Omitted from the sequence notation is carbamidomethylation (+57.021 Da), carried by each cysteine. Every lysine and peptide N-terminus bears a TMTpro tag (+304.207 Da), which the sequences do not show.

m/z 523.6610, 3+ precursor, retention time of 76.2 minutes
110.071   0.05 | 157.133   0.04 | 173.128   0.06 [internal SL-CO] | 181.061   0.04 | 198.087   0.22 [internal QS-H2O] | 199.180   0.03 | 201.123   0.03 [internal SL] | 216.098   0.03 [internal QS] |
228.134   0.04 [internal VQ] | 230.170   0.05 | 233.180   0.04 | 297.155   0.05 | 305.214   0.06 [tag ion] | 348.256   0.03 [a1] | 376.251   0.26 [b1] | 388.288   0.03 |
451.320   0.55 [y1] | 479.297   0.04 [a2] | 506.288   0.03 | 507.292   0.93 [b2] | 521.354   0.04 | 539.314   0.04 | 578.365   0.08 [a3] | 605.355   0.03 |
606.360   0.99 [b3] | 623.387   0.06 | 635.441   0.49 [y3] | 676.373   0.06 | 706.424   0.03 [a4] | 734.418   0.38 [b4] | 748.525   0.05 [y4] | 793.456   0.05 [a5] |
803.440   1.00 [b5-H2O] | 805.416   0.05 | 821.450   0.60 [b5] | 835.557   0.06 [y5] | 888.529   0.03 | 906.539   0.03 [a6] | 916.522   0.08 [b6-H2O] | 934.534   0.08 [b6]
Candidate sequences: {"AMVQSLLAK": "very high"}
PTMs: only the fixed ones
Chemical formula: C58[13C]14H127N13[15N]4O18S
Calculated mass: 1567.9617 Da
Share of listed intensity explained: 90%
Protein match: ADP-ribosylhydrolase ARH3 (Adprs, F7FP45)
Organism: Rattus norvegicus
Observed mass: 1567.961 Da

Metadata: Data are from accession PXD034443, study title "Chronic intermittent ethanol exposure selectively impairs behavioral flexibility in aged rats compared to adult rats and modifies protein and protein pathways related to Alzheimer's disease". The sample was sourced from Rattus norvegicus. Sample details: material: hippocampus; time: aged (70 weeks old at start); tmt mix: ethanol gavage and water gavage rats; fraction: 24. Protease for the digest: trypsin. Which instrument? Q Exactive HF.